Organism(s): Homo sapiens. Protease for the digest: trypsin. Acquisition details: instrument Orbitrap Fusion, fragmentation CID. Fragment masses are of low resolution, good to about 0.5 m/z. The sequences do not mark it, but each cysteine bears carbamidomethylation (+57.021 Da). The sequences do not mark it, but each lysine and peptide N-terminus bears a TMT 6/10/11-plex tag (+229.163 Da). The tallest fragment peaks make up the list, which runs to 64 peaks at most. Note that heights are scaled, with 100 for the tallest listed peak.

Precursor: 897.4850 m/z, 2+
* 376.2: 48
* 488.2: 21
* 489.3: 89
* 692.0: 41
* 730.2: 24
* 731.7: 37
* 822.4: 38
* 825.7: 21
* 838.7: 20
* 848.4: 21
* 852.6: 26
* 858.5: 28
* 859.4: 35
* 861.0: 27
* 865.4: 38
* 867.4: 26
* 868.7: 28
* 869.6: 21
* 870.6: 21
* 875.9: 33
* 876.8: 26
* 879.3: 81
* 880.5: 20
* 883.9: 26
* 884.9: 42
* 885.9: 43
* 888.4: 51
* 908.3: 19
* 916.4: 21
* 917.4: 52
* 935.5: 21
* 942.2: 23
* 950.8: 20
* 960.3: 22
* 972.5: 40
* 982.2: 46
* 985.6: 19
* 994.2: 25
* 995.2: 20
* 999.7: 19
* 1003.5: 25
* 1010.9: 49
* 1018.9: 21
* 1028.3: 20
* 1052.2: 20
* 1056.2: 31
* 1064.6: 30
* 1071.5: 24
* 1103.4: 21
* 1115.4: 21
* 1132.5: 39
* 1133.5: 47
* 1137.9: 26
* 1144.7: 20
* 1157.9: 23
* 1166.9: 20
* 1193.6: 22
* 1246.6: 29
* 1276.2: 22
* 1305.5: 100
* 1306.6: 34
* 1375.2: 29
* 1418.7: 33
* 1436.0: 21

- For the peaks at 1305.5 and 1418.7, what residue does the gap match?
  Difference 113.2, in line with leucine or isoleucine (L/I) (residue mass 113.1).

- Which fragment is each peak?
  y1 (376.2) | y2 (489.3) | y5 (822.4) | y6 (935.5) | y7 (1064.6) | y8 (1193.6) | y9 (1306.6) | b2 (488.2) | b4 (730.2) | b5 (859.4) | b6 (972.5) | b7 (1103.4) | b9 (1305.5) | b10 (1418.7) | prec-H2O 2+ (888.4)

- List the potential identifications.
  EELEELMSDIK
Reliability: 0.99

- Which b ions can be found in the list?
  b2, b4, b5, b6, b7, b9 and b10.